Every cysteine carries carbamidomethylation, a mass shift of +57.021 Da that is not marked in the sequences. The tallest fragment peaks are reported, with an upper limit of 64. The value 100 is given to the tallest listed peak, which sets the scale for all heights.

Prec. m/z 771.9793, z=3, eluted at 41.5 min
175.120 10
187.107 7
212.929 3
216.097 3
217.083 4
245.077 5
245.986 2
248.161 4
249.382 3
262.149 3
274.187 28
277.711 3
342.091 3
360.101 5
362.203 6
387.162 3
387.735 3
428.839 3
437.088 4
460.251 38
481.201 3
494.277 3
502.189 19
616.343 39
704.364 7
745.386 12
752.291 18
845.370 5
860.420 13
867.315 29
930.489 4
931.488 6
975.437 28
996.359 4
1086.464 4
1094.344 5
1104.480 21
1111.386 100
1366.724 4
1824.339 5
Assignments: y1 (175.120), internal DE-CO (217.083), internal DE (245.077), y2 (274.187), b3 (387.162), y4 (460.251), b4 (502.189), y6 (616.343), y7 (745.386), b6 (752.291), y8 (860.420), b7 (867.315), y9 (975.437), b8 (996.359), y10-H2O (1086.464), b9-NH3 (1094.344), y10 (1104.480), b9 (1111.386)
ID: RDDDSYDEDVEDDEGVGEVR (firm)
Calculated monoisotopic mass: 2312.9153 Da | Mass error: +0.3 ppm | Cleavages seen: 14 of 19 | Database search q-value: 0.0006 | Observed mass: 2312.916 Da

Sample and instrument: Sample details: organism: Bacillus sp. The digestion used trypsin.